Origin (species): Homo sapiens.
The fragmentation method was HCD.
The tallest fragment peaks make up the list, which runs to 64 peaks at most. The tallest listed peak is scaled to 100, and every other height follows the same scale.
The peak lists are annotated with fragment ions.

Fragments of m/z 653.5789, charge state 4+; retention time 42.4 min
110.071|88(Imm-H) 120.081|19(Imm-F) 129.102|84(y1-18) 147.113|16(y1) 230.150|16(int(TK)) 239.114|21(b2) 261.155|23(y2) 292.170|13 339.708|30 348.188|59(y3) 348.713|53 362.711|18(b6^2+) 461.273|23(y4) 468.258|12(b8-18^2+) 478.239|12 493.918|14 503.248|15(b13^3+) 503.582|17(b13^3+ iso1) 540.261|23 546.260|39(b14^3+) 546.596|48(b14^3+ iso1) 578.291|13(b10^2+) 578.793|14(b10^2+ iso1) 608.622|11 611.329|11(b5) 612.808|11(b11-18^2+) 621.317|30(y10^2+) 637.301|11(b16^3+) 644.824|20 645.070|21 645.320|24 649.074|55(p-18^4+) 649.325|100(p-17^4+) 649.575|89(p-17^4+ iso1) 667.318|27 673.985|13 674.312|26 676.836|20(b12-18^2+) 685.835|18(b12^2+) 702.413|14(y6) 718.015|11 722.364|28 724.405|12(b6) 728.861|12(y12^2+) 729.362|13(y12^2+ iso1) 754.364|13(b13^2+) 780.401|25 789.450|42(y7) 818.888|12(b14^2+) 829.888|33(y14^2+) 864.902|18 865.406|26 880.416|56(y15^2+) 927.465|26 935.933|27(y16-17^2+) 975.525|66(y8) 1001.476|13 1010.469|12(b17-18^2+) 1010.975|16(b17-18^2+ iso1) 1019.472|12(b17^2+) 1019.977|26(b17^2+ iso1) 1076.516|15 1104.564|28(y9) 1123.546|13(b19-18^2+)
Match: HTKPFLQTSDSQHEWSQLLSNK (99%)
Formula: C115H175N33O37
Monoisotopic mass: 2610.2827 Da
Share of listed intensity explained: 74%
Backbone bonds with an ion: 16 of 21
Precursor neutral mass: 2610.286 Da
Residues the ladder does not order: H1-T2, K3-F5, S9-D10, S11-Q12